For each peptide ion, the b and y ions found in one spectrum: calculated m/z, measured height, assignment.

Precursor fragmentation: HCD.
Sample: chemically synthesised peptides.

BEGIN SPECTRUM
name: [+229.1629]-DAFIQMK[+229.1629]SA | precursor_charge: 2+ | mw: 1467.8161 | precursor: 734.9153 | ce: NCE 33
mz;I;ion
345.20;1.000;b1
563.30;0.630;b3
676.39;0.550;b4
646.88;0.420;b7^2
804.45;0.410;b5
416.23;0.380;b2
793.44;0.320;y5
665.39;0.290;y4
690.39;0.260;b8^2
534.34;0.240;y3
1124.63;0.220;y8
906.53;0.210;y6
935.49;0.150;b6
1053.60;0.150;y7
453.77;0.030;y6^2
END SPECTRUM

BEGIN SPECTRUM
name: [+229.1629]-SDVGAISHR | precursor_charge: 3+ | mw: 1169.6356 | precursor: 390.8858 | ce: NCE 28
mz;I;ion
399.21;1.000;y3
432.23;0.640;b2
588.32;0.610;b4
659.36;0.580;b5
512.29;0.390;y4
640.35;0.170;y6
175.12;0.150;y1
256.65;0.150;y4^2
531.30;0.140;b3
312.18;0.120;y2
583.33;0.120;y5
200.11;0.090;y3^2
320.68;0.090;y6^2
292.17;0.060;y5^2
156.59;0.030;y2^2
317.20;0.020;b1
370.21;0.020;y7^2
772.44;0.020;b6
END SPECTRUM

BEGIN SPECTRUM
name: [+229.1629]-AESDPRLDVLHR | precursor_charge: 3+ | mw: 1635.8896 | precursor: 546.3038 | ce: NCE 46
mz;I;ion
175.12;1.000;y1
632.31;0.910;b4
503.30;0.440;y8^2
524.33;0.330;y4
430.25;0.290;b2
301.21;0.270;b1
752.44;0.220;y6
517.28;0.200;b3
639.36;0.160;y5
425.26;0.110;y3
312.18;0.100;y2
454.77;0.030;y7^2
557.29;0.020;b8^2
END SPECTRUM

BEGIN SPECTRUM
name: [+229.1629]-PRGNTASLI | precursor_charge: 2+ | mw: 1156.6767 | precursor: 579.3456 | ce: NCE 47
mz;I;ion
378.22;1.000;b5^2
413.74;0.770;b6^2
457.26;0.520;b7^2
132.10;0.400;y1
245.19;0.280;y2
327.70;0.240;b4^2
755.44;0.240;b5
913.51;0.230;b7
826.47;0.180;b6
654.39;0.150;b4
540.35;0.110;b3
513.80;0.060;b8^2
483.32;0.040;b2
416.24;0.020;y8^2
END SPECTRUM

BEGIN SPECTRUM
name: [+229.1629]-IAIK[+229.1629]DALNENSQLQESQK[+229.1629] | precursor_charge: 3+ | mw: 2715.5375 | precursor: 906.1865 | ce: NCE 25
mz;I;ion
500.33;1.000;b5^2
878.50;0.650;b12^2
935.05;0.510;b13^2
591.37;0.490;y3
848.47;0.480;y5
713.94;0.400;b9^2
720.41;0.390;y4
770.96;0.350;b10^2
592.39;0.340;b7^2
376.28;0.290;y1
999.08;0.290;b14^2
814.47;0.270;b11^2
961.55;0.270;y6
1063.60;0.270;b15^2
649.42;0.250;b8^2
343.25;0.190;b1
504.33;0.160;y2
535.85;0.150;b6^2
1187.65;0.130;y17^2
1176.64;0.090;y8
442.82;0.080;b4^2
1290.69;0.080;y9
414.29;0.070;b2
1089.61;0.070;y7
1107.11;0.070;b16^2
1717.89;0.070;y13
527.38;0.060;b3
1171.14;0.060;b17^2
481.28;0.040;y6^2
1095.59;0.040;y15^2
1533.77;0.040;y11
424.74;0.030;y5^2
545.31;0.030;y7^2
588.82;0.030;y8^2
767.39;0.030;y11^2
1152.13;0.030;y16^2
1183.78;0.030;b7
1419.73;0.030;y10
645.85;0.020;y9^2
1070.70;0.020;b6
1426.87;0.020;b9
1540.91;0.020;b10
710.37;0.010;y10^2
859.45;0.010;y13^2
884.63;0.010;b4
1627.94;0.010;b11
1646.85;0.010;y12
END SPECTRUM

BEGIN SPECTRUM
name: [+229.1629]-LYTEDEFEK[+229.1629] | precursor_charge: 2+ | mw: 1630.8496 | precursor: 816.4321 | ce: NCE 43
mz;I;ion
343.25;1.000;b1
376.28;0.530;y1
506.32;0.340;b2
851.43;0.260;b5
505.32;0.170;y2
652.39;0.120;y3
781.43;0.110;y4
607.37;0.090;b3
980.48;0.090;b6
736.41;0.070;b4
1127.55;0.050;b7
896.46;0.040;y5
1126.55;0.040;y7
1025.50;0.030;y6
1256.59;0.020;b8
1289.61;0.020;y8
END SPECTRUM

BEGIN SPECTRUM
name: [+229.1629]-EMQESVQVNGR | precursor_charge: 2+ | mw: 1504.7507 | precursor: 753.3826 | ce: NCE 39
mz;I;ion
359.21;1.000;b1
834.39;0.800;b5
1147.55;0.590;y10
747.35;0.580;b4
759.41;0.530;y7
1061.51;0.520;b7
933.45;0.500;b6
175.12;0.480;y1
490.25;0.480;b2
618.31;0.470;b3
1016.51;0.290;y9
888.45;0.260;y8
346.18;0.230;y3
232.14;0.210;y2
445.25;0.180;y4
573.31;0.180;y5
672.38;0.140;y6
1160.58;0.090;b8
1274.62;0.060;b9
END SPECTRUM

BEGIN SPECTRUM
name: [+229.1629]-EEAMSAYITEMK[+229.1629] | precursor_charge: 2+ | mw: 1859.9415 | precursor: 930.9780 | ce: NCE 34
mz;I;ion
376.28;1.000;y1
488.26;0.990;b2
507.32;0.980;y2
737.41;0.900;y4
559.29;0.890;b3
1011.47;0.850;b7
690.33;0.830;b4
359.21;0.800;b1
848.40;0.800;b6
777.37;0.620;b5
1124.55;0.480;b8
1013.55;0.460;y6
850.49;0.410;y5
636.36;0.400;y3
1171.62;0.360;y8
1084.59;0.240;y7
1354.64;0.240;b10
1302.66;0.210;y9
1373.70;0.210;y10
1225.60;0.160;b9
1485.68;0.120;b11
1502.74;0.110;y11
END SPECTRUM

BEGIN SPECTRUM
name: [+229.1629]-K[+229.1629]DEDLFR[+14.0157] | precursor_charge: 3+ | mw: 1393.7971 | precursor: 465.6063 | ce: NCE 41
mz;I;ion
473.77;1.000;b4^2
189.13;0.600;y1
449.29;0.420;y3
351.73;0.230;b2^2
693.36;0.170;y5
416.25;0.100;b3^2
530.31;0.090;b5^2
564.31;0.090;y4
808.38;0.080;y6
336.20;0.070;y2
946.52;0.040;b4
294.22;0.030;b1^2
603.84;0.030;b6^2
END SPECTRUM

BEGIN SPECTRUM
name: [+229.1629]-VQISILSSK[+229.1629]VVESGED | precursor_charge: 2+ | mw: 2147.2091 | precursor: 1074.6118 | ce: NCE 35
mz;I;ion
457.30;1.000;b2
329.24;0.840;b1
871.55;0.750;b12^2
757.49;0.710;b10^2
707.96;0.700;b9^2
657.41;0.640;b4
807.02;0.580;b11^2
570.38;0.510;b3
770.50;0.320;b5
883.58;0.270;b6
1008.09;0.250;b15^2
1378.73;0.200;y11
1265.64;0.180;y10
1178.61;0.170;y9
1578.84;0.150;y13
915.06;0.140;b13^2
1491.81;0.120;y12
970.61;0.100;b7
END SPECTRUM

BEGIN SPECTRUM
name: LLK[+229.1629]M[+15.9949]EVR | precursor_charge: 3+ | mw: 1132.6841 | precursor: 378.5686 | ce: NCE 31
mz;I;ion
454.27;1.000;y5^2
274.19;0.929;y2
510.81;0.524;y6^2
175.12;0.476;y1
550.27;0.286;y4
403.23;0.238;y3
227.18;0.190;b2
292.72;0.071;b3^2
584.43;0.071;b3
275.64;0.048;y4^2
END SPECTRUM

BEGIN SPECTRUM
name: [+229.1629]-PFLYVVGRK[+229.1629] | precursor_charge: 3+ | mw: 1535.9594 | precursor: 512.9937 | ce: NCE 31
mz;I;ion
750.44;1.000;b4
849.51;0.674;b5
587.38;0.641;b3
376.28;0.540;y1
581.35;0.247;b8^2
474.29;0.214;b2
605.88;0.180;y8^2
532.34;0.157;y7^2
950.60;0.157;y6
589.40;0.112;y3
475.80;0.101;y6^2
688.47;0.101;y4
948.58;0.101;b6
344.74;0.079;y4^2
394.27;0.067;y5^2
787.54;0.067;y5
295.20;0.056;y3^2
1210.75;0.056;y8
1005.60;0.045;b7
1063.68;0.045;y7
266.69;0.022;y2^2
END SPECTRUM

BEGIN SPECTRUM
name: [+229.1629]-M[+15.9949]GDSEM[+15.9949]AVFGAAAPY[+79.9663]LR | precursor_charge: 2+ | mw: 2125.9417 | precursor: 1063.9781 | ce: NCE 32
mz;I;ion
628.29;1.000;y4
699.32;0.510;y5
898.42;0.480;y8
1045.49;0.470;y9
549.25;0.420;b3
175.12;0.380;y1
770.36;0.320;y6
1215.59;0.200;y11
1144.56;0.170;y10
841.40;0.150;y7
1578.70;0.130;y14
377.21;0.120;b1
765.33;0.120;b5
1082.47;0.120;b8
1428.63;0.110;b12
1499.67;0.090;b13
288.20;0.070;y2
1357.60;0.070;b11
END SPECTRUM

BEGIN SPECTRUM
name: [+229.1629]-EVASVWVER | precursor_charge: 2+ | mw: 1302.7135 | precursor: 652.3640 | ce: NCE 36
mz;I;ion
715.42;1.000;b5
175.12;0.730;y1
616.35;0.580;b4
945.52;0.530;y8
901.50;0.520;b6
359.21;0.440;b1
846.45;0.360;y7
458.28;0.240;b2
529.32;0.220;b3
1129.61;0.210;b8
1000.57;0.190;b7
775.41;0.170;y6
589.31;0.110;y4
304.16;0.060;y2
403.23;0.060;y3
688.38;0.050;y5
END SPECTRUM